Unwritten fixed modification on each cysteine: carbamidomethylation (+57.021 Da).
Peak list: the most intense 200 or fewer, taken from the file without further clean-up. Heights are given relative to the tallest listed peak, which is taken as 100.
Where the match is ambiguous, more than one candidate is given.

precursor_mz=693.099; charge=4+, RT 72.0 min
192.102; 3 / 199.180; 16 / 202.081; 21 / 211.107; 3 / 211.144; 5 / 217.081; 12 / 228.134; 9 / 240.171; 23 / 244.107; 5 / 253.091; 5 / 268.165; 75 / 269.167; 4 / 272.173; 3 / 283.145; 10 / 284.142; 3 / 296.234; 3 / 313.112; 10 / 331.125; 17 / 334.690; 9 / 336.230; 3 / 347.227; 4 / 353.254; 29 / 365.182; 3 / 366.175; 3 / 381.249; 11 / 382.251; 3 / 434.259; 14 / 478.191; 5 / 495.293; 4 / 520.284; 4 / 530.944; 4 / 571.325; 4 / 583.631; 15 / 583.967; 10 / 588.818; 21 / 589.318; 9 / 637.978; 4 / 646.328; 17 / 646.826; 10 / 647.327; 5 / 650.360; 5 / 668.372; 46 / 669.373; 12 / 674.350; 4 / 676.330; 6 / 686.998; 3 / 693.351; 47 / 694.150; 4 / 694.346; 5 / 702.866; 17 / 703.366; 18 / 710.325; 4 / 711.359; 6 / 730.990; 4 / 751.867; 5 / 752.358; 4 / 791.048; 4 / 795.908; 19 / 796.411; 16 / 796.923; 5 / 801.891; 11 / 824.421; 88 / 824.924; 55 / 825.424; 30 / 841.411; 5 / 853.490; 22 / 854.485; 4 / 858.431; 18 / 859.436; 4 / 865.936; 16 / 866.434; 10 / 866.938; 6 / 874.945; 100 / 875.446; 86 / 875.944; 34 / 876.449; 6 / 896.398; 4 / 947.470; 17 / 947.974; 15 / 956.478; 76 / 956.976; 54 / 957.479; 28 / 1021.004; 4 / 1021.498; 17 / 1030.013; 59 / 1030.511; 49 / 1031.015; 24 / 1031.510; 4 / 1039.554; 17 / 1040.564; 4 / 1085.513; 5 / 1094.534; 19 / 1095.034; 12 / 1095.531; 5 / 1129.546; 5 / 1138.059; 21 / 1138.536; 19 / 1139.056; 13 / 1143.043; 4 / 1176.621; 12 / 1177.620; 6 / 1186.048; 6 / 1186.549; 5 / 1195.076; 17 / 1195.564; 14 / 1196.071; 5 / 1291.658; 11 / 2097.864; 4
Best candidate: GPLINSEFYTGWLDHWGKPHSTVK
Assignment confidence: 0.99
Next best: none
Modifications: none
Monoisotopic mass: 2768.3711 Da
Cleavages seen: 18 of 23
Observed mass: 2768.367 Da
Residues the ladder does not order: G1-L3, G17-K18, T22-K24
Fragment matches:
874.945 y(15)++
824.421 y(14)++
875.446 y(15)++ isotope
956.478 y(16)++
268.165 b(3)+
1030.013 y(17)++
824.924 y(14)++ isotope
956.976 y(16)++ isotope
1030.511 y(17)++ isotope
668.372 y(6)+
875.944 y(15)++ 2nd isotope
825.424 y(14)++ 2nd isotope
353.254 a(4)+
957.479 y(16)++ 2nd isotope
1031.015 y(17)++ 2nd isotope
240.171 a(3)+
853.490 y(8)+
588.818 y(10)++
1138.059 y(19)++
202.081 int(NS)
1094.534 y(18)++
795.908 y(13)++
858.431 b(8)+
703.366 y(12)++ isotope
646.328 y(11)++
1039.554 y(9)+
1195.076 y(20)++
947.470 y(16)-H2O++
331.125 int(NSE)
702.866 y(12)++
1021.498 b(9)+
796.411 y(13)++ isotope
865.936 y(15)-H2O++
583.631 y(15)+++
947.974 y(16)-H2O++ isotope
434.259 y(4)+
1176.621 y(10)+
669.373 y(6)+ isotope
1095.034 y(18)++ isotope
217.081 int(SE)
1291.658 y(11)+
381.249 b(4)+
583.967 y(15)+++ isotope
313.112 int(NSE-H2O)
646.826 y(11)++ isotope
866.434 y(15)-H2O++ isotope
228.134 int(IN)
334.690 y(6)++
589.318 y(10)++ isotope
711.359 b(7)+
866.938 y(15)-H2O++ 2nd isotope
1177.620 y(10)+ isotope
876.449 y(15)++ 3rd isotope
1186.048 y(20)-H2O++
841.411 b(8)-NH3+
1085.513 y(18)-H2O++
211.144 int(PL)
647.327 y(11)++ 2nd isotope
1186.549 y(20)-H2O++ isotope
478.191 int(NSEF)
1095.531 y(18)++ 2nd isotope
650.360 y(6)-H2O+
1129.546 y(19)-NH3++
244.107 int(GW)
253.091 int(DH)
1040.564 y(9)+ isotope
1031.510 y(17)++ 3rd isotope
347.227 y(3)+
520.284 y(9)++
1021.004 y(17)-H2O++
530.944 y(13)+++
571.325 y(5)+
859.436 b(8)+ isotope
637.978 y(16)+++
269.167 b(3)+ isotope
495.293 b(5)+
686.998 y(17)+++
366.175 int(LDH)
382.251 b(4)+ isotope

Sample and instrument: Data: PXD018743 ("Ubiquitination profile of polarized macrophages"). Sample from Mus musculus. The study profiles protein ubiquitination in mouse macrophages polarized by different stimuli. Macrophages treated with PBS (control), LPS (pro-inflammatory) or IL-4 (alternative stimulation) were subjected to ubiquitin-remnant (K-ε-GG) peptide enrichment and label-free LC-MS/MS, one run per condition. Sample conditions: material: macrophages; treatment: lipopolysaccharide; extract: K-ε-GG ubiquitin remnant peptide enrichment. Digestion protease: trypsin. Which instrument and fragmentation? Q Exactive and HCD.